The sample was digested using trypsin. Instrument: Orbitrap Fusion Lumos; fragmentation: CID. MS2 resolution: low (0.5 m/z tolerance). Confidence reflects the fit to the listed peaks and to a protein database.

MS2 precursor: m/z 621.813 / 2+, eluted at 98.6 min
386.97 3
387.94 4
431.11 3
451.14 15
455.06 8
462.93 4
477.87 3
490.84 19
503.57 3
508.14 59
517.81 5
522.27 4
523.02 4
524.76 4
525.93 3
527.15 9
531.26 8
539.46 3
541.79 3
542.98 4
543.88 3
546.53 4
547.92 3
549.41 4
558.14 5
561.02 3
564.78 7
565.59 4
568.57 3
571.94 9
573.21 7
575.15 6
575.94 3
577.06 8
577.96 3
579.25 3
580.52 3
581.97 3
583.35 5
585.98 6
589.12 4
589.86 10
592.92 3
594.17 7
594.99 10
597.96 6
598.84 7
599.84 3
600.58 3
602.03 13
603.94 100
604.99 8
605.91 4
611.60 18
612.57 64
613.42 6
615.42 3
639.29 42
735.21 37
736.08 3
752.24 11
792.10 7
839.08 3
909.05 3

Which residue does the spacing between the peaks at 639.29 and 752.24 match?
Gap of 112.95 observed, consistent with residue mass 113.08 for leucine or isoleucine (L/I).

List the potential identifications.
(+42.01)-M(+15.99)DWLMGK(+304.21)
Posterior probability: 0.85
Close rivals: anything else [0.15]

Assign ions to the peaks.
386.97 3 unassigned
387.94 4 unassigned
431.11 3 unassigned
451.14 15 y(1)
455.06 8 unassigned
462.93 4 a(3)
477.87 3 unassigned
490.84 19 b(3)
503.57 3 unassigned
508.14 59 y(2)
517.81 5 unassigned
522.27 4 unassigned
523.02 4 unassigned
524.76 4 unassigned
525.93 3 unassigned
527.15 9 y(6)^2
531.26 8 unassigned
539.46 3 unassigned
541.79 3 unassigned
542.98 4 unassigned
543.88 3 unassigned
546.53 4 unassigned
547.92 3 unassigned
549.41 4 unassigned
558.14 5 unassigned
561.02 3 unassigned
564.78 7 unassigned
565.59 4 unassigned
568.57 3 unassigned
571.94 9 unassigned
573.21 7 unassigned
575.15 6 unassigned
575.94 3 unassigned
577.06 8 unassigned
577.96 3 unassigned
579.25 3 unassigned
580.52 3 unassigned
581.97 3 unassigned
583.35 5 unassigned
585.98 6 b(4)-H2O
589.12 4 unassigned
589.86 10 unassigned
592.92 3 unassigned
594.17 7 unassigned
594.99 10 unassigned
597.96 6 unassigned
598.84 7 unassigned
599.84 3 unassigned
600.58 3 unassigned
602.03 13 unassigned
603.94 100 b(4)
604.99 8 b(4) 13C
605.91 4 unassigned
611.60 18 unassigned
612.57 64 parent-H2O^2
613.42 6 unassigned
615.42 3 unassigned
639.29 42 y(3)
735.21 37 b(5)
736.08 3 b(5) 13C
752.24 11 y(4)
792.10 7 b(6)
839.08 3 unassigned
909.05 3 unassigned

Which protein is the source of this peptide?
MOB kinase activator 2 (MOB2, Q70IA6), residues 1 to 7.

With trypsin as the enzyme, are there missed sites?
Zero missed sites.